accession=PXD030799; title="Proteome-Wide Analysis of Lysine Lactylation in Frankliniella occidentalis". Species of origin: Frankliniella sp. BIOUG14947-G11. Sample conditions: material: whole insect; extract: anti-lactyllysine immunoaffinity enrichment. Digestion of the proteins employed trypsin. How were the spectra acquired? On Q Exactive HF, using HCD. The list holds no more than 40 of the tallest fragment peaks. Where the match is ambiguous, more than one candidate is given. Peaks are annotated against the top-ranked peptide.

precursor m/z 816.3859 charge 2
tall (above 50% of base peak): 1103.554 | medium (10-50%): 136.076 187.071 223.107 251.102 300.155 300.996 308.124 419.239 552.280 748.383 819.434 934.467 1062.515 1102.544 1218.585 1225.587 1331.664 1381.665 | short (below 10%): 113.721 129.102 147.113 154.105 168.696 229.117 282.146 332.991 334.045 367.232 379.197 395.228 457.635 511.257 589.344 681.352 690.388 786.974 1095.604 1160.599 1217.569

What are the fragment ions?
419.239	y3+ +PFR
589.344	y5+ +GI
690.388	y6+ +T
819.434	y7+ +E
1062.515	y9+ +NE
1225.587	y10+ +Y
1381.665	y12+ +GV
251.102	b2+ +SY
308.124	b3+ +G
223.107	a2+
136.076	Y immonium

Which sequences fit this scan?
SYGVYNEETGIPFR (99%)

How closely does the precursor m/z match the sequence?
A theoretical m/z of 816.3886 puts the error at -3.4 ppm.

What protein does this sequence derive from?
thioredoxin-dependent peroxiredoxin (LOC113218034, A0A6J1TKC8, Frankliniella occidentalis), residues 112 to 125.

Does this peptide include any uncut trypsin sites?
None present.